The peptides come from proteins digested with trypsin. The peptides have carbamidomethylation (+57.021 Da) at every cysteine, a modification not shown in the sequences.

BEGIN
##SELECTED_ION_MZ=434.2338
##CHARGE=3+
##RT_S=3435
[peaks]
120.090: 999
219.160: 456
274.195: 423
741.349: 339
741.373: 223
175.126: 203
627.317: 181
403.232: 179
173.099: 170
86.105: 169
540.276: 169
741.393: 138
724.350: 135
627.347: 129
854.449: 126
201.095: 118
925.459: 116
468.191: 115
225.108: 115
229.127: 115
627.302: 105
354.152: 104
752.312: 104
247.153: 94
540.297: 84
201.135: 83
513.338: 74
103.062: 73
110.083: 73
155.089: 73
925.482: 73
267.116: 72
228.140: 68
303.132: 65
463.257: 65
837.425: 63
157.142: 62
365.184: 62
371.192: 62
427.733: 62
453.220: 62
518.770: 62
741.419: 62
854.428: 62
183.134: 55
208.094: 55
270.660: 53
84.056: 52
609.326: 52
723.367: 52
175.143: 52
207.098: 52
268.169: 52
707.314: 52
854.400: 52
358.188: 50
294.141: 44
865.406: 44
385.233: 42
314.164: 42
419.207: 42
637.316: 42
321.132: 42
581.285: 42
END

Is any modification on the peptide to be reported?
None.

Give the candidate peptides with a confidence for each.
1) FVEALNSHEVR - 0.99

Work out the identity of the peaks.
741.373 is y6, 627.317 is y5, 403.232 is y3, 724.350 is y6-NH3, 854.449 is y7, 540.297 is y4, 925.482 is y8, 463.257 is y8(2+), 837.425 is y7-NH3, 371.192 is y6(2+), 427.733 is y7(2+), 518.770 is y9-H2O(2+), 723.367 is y6-H2O, 314.164 is y5(2+), 419.207 is y7-NH3(2+)

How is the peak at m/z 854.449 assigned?
m/z 854.449 is identified as y7, representing the last 7 residues (LNSHEVR), charge 1+.

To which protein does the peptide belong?
nicotinate-nucleotide diphosphorylase (carboxylating) (F7218_02170, A0A7K1NZN9, Helicobacter pylori), residues 110 to 120.

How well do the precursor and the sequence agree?
Compared with the calculated m/z (434.2263), the error amounts to +17.2 ppm.